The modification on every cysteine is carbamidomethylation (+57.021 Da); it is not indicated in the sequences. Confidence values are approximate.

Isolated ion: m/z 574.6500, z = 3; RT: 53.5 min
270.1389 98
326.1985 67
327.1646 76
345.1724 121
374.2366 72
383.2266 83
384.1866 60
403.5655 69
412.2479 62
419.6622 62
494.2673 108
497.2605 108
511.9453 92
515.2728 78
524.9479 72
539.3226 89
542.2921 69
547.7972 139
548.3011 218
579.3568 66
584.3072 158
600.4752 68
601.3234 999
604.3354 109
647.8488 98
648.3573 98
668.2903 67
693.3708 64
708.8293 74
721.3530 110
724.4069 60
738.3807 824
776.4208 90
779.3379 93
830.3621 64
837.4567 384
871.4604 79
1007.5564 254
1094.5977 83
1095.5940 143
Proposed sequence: LGSGLSLSGIVHPELSR
ID confidence: very weak, 35%
Alternatives: LGSGLSLSGLVHPELSR (very weak, 30%); IGSGLSLSGIVHPELSR (very weak, 30%)
I/L variants: identical fragment masses.
Peak assignments under the best match:
- 345.1724: internal-SGLS
- 497.2605: b6-H2O
- 515.2728: b6
- 547.7972: y10++
- 584.3072: y5-NH3
- 601.3234: y5
- 604.3354: y11++
- 647.8488: y12++
- 721.3530: y6-NH3
- 724.4069: y14-NH3++
- 738.3807: y6
- 776.4208: y15++
- 837.4567: y7
- 1007.5564: y9
- 1094.5977: y10

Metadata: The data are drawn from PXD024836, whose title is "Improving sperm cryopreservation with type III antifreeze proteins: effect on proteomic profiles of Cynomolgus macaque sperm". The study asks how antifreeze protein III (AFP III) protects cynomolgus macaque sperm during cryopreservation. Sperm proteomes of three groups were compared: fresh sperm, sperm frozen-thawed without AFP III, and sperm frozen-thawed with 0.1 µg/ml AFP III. The sample: organism: Macaca fascicularis; material: sperm. Protease: trypsin. Data were collected on timsTOF Pro.